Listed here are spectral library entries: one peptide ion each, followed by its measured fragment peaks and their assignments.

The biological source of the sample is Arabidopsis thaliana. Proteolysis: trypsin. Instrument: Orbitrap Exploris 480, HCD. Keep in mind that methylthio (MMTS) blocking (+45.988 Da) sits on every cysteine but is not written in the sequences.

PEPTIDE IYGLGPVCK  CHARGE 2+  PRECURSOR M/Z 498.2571
120.08, 125
122.01, 26
127.09, 113 int GP-CO
129.10, 117 y1-H2O+
130.09, 32 y1-NH3+
136.08, 1000 immonium Y
141.43, 19
143.12, 25
147.11, 67 y1+
155.08, 127 int GP
161.48, 17
169.13, 44 int PV-CO
171.57, 20
172.11, 29
173.13, 63
175.12, 47
177.10, 36
183.11, 24
183.15, 36
185.13, 29
185.17, 34
187.11, 30
193.10, 23 int YG-CO
197.13, 43 int PV
199.18, 18
200.14, 22
201.12, 48
211.14, 19
218.99, 19
221.09, 34 int YG
226.16, 62
227.29, 188
227.31, 77
228.13, 26 int GLG
229.12, 27
233.01, 19
247.13, 19
249.16, 549 a2+
254.15, 57 int GPV
263.14, 197
272.17, 22
277.16, 131 b2+
278.10, 32 y2-H2O+
285.14, 127
288.14, 23
296.11, 207 y2+
320.16, 40
334.18, 65 b3+
339.24, 21
369.60, 19
375.18, 19
383.18, 20
383.68, 48
396.26, 75
399.18, 150
407.09, 17
424.26, 42
461.71, 22
484.26, 19
492.23, 172 y4+
512.26, 59
545.26, 27
549.25, 325 y5+
551.69, 20
556.94, 18
559.33, 20
573.25, 21
595.32, 29
620.27, 20
662.34, 87 y6+
669.29, 33
684.32, 38
687.33, 21
704.35, 29
719.36, 805 y7+
732.35, 83
741.20, 22
766.35, 47
882.42, 479 y8+
882.53, 32
Est. probability: 0.99

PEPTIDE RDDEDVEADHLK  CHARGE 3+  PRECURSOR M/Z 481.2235
120.08, 160
129.10, 241 y1-H2O+
130.09, 128 y1-NH3+
147.11, 176 y1+
155.08, 36
162.39, 25
164.08, 23
171.11, 37
173.13, 30
175.12, 59
183.11, 57
187.11, 35
199.11, 29
201.12, 473 int VE-CO
211.11, 31 int VE-H2O
223.06, 44
225.10, 27
226.12, 38
227.29, 196
228.14, 60
229.12, 107 int VE
233.17, 48
240.26, 26
244.09, 26
251.15, 43 int HL
260.20, 32 y2+
261.16, 40
292.17, 32 y5++
324.13, 86 int ADH
344.15, 44 int EDV
347.68, 73 y6-H2O++
359.64, 33
387.16, 156 b3+
397.26, 106 y3+
401.22, 34
407.17, 52
408.65, 52
412.63, 25
425.18, 38
427.64, 35
435.16, 68
437.22, 39 int ADHL
446.12, 59
453.17, 55 int EADH
472.18, 42
490.23, 33
502.34, 70
512.28, 27 y4+
516.21, 184 b4+
538.26, 34
548.25, 38
559.25, 37
566.26, 61
574.18, 40
583.32, 168 y5+
605.56, 28
613.23, 33
613.30, 27
614.21, 32 b5-NH3+
617.36, 83
619.27, 68
631.23, 1000 b5+
634.30, 49
694.35, 140 y6-H2O+
702.31, 40 a6+
710.35, 34
712.36, 245 y6+
714.38, 29
730.30, 167 b6+
732.39, 238
733.39, 106
811.43, 32 y7+
814.41, 39
830.40, 30
847.42, 32
859.35, 31 b7+
981.50, 34
1381.03, 27
Est. probability: 0.99

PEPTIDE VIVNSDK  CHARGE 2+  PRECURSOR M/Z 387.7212
129.10, 266 y1-H2O+
130.09, 144 y1-NH3+
147.11, 238 y1+
151.56, 42
158.09, 47
159.09, 115
161.09, 45
162.40, 43
171.14, 40
175.12, 68
175.74, 43
185.17, 1000 a2+
204.13, 216
210.95, 43
213.16, 199 b2+
214.12, 73 int VN
227.29, 275
244.88, 38
262.14, 106 y2+
270.15, 58
349.17, 238 y3+
354.76, 49
432.25, 108
445.21, 54 y4-H2O+
446.19, 118 y4-NH3+
462.23, 42
463.22, 306 y4+
528.16, 46
545.26, 51 y5-NH3+
562.28, 837 y5+
571.32, 313
579.29, 61
589.34, 56
628.35, 60
675.37, 271 y6+
788.33, 44
Est. probability: 0.99

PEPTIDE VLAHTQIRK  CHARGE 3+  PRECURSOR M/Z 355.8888
120.08, 144
129.07, 12
129.10, 85 y1-H2O+
130.09, 27 y1-NH3+
136.09, 48
138.07, 15
147.11, 35 y1+
156.08, 19
157.10, 19
157.13, 115 int LA-CO
158.09, 14
164.08, 18
166.06, 80
166.10, 14
175.12, 49
177.10, 145
181.11, 152 int AH-CO
185.13, 55 int LA
185.17, 439 a2+
192.08, 141
195.09, 20
205.10, 21
209.10, 532 int AH
213.16, 77 b2+
227.29, 39
227.30, 33
230.11, 32 int TQ
237.10, 14
239.11, 59 int HT
248.12, 20
288.20, 19
292.14, 21 int AHT-H2O
303.21, 41 y2+
304.18, 53
310.15, 53 int AHT
318.68, 177
322.19, 186 int LAH
323.21, 20 y5++
327.69, 201
345.69, 23
352.20, 21
354.20, 126
361.20, 13
363.21, 146
373.73, 27
374.22, 37
382.73, 666 y6-H2O++
391.74, 898 y6++
396.24, 13
396.73, 13
398.25, 17 int QIR
399.27, 13 y3-NH3+
400.73, 19
401.22, 15
409.25, 19
409.74, 64
410.74, 88
416.26, 49
416.30, 85 y3+
417.22, 18
418.25, 412 y7-H2O++
419.22, 17
423.24, 28 int LAHT
427.25, 639 y7++
432.25, 17
432.74, 17
461.78, 13
466.28, 59
474.79, 178 y8-H2O++
483.80, 641 y8++
499.30, 38 int TQIR
504.25, 47
505.26, 121
516.24, 19
517.31, 211
526.35, 15 y4-H2O+
527.29, 15
527.33, 21 y4-NH3+
544.36, 253 y4+
551.30, 15
553.27, 17
554.28, 46
583.22, 29
593.29, 13
601.38, 27
610.30, 62
611.30, 200
611.36, 19
627.40, 119 y5-H2O+
628.38, 81 y5-NH3+
636.36, 19
645.41, 1000 y5+
654.37, 62
655.39, 76
707.39, 17
725.41, 48
764.46, 24 y6-H2O+
782.46, 177 y6+
838.49, 19
853.50, 48 y7+
Est. probability: 0.99